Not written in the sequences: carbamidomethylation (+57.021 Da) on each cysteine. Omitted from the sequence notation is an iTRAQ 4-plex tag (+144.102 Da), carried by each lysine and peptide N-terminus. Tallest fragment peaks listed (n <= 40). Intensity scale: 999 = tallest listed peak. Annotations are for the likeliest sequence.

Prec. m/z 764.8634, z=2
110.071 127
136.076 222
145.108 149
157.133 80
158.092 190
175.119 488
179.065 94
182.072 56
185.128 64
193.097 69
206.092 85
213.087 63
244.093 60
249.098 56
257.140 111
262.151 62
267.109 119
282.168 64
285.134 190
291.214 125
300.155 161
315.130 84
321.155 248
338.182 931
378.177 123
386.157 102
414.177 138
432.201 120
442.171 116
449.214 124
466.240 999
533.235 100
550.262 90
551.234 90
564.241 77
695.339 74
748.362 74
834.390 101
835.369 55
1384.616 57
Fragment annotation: H immonium at 110.071 | Y immonium at 136.076 | whole tag at 145.108 | y1-NH3 at 158.092 | y1 at 175.119 | int. PD at 213.087 | int. HE-H2O at 249.098 | int. FH-CO at 257.140 | int. HE at 267.109 | b1 at 282.168 | int. FH at 285.134 | y2-NH3 at 321.155 | y2 at 338.182 | int. FHE at 414.177 | y4-NH3 at 533.235 | y4 at 550.262 | int. FHEH at 551.234 | b4 at 695.339 | y6 at 834.390
Putative IDs:
#1 HFHEHFPDYR 0.99
Source protein: Lanosterol synthase (Lss, Q8BLN5)
Residues: 544-553
Measured neutral mass: 1527.712 Da
Order not fixed by the main ion series: F2-E4, H5-F6, P7-D8

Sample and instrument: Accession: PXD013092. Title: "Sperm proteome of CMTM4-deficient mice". Organism: Mus musculus. The peptides result from digestion with trypsin. Source instrument: Q Exactive.